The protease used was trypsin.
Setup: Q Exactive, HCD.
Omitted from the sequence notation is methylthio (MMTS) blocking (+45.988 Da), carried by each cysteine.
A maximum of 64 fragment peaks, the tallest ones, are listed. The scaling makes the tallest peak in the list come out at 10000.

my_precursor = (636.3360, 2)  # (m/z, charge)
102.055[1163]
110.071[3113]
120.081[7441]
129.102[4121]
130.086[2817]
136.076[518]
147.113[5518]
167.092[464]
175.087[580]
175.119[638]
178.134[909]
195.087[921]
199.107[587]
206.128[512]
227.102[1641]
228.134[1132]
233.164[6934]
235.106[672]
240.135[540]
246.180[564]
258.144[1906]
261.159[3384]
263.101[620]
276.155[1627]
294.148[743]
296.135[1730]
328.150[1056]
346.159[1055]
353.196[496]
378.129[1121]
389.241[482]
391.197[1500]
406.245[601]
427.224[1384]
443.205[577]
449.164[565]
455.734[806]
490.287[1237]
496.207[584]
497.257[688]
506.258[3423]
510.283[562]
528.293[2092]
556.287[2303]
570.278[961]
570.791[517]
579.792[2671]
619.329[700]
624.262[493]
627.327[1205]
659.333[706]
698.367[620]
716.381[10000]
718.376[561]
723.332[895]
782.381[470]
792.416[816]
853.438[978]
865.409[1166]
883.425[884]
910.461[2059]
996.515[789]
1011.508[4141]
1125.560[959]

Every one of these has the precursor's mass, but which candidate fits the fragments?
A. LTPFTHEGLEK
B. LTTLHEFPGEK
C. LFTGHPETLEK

LFTGHPETLEK, choice C. The b and y ions that match come to 7 for A, 5 for B and 19 for C.

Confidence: 99%
Explained peaks: {"y1": 147.11, "y2": 276.16, "y3": 389.24, "y4": 490.29, "y5": 619.33, "y6": 716.38, "y7": 853.44, "y7^2": 427.22, "y8": 910.46, "y8^2": 455.73, "y9": 1011.51, "y9^2": 506.26, "y10^2": 579.79, "b2": 261.16, "b5": 556.29, "b7": 782.38, "b8": 883.43, "b9": 996.52, "b10": 1125.56, "y1-H2O": 129.10, "y1-NH3": 130.09, "y2-H2O": 258.14, "y6-H2O": 698.37, "y9-H2O^2": 497.26, "y10-H2O^2": 570.79, "a2": 233.16, "a5": 528.29, "precursor-H2O^2": 627.33, "internal-GH-CO": 167.09, "internal-GH": 195.09, "internal-PE-CO": 199.11, "internal-PE": 227.10, "internal-TGH": 296.14, "internal-PET": 328.15, "internal-FTGH": 443.21, "internal-PETLE": 570.28, "imm E": 102.06, "imm H": 110.07, "imm F": 120.08}
Likely interfering peptide: FDDAVVQSDM(+15.99)K [z=2] - b2 263.10, y2 294.15, b3 378.13, b4 449.16, y4 496.21, y5 624.26, y6 723.33